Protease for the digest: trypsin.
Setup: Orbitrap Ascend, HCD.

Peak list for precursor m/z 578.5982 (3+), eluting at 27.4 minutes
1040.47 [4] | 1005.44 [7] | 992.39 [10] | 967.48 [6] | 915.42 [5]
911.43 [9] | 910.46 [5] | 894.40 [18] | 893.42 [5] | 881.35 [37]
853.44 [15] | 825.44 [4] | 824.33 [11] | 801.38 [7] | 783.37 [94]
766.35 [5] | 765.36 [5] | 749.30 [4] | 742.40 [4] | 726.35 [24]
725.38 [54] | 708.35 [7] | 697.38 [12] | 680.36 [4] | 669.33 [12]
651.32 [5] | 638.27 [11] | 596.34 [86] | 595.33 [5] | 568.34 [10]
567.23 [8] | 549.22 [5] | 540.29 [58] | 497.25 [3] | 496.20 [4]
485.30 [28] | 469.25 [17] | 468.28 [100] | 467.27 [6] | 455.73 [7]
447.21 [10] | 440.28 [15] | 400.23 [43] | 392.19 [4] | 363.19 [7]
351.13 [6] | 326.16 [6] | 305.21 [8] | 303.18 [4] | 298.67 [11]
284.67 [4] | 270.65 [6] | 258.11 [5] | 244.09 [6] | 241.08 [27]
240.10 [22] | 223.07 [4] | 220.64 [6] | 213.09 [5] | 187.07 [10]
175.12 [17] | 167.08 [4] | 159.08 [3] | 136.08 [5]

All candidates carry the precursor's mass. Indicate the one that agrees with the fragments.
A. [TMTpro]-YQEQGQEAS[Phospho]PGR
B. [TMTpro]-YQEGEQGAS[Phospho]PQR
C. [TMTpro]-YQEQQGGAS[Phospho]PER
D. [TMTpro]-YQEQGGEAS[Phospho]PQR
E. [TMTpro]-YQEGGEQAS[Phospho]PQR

D.

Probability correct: 99%
Assignments:
- b1, 468.28
- y8-H3PO4, 783.37
- b2, 596.34
- y5-H3PO4, 540.29
- b3, 725.38
- y3, 400.23
- y8, 881.35
- y7-H3PO4, 726.35
- int(QE-H2O), 240.10
- y4-H3PO4, 469.25
- y1, 175.12
- a1, 440.28
- b4, 853.44
- a3, 697.38
- y6-H3PO4, 669.33
- y7, 824.33
- y5, 638.27
- a2, 568.34
- int(GE), 187.07
- y9-NH3, 992.39
- y9-H3PO4, 911.43
- tag ion, 305.21
- y4, 567.23
- b3-NH3, 708.35
- y5-H3PO4++, 270.65
- b6, 967.48
- int(GGE), 244.09
- y4-H2O, 549.22
- immonium Y, 136.08
- b5, 910.46
- int(QE), 258.11
- b5-NH3, 893.42
- y2, 303.18
- y8-H3PO4++, 392.19
- y10-H3PO4, 1040.47
- y6-H2O, 749.30
- y9-H2O++, 496.20
- a4, 825.44
- int(GE-CO), 159.08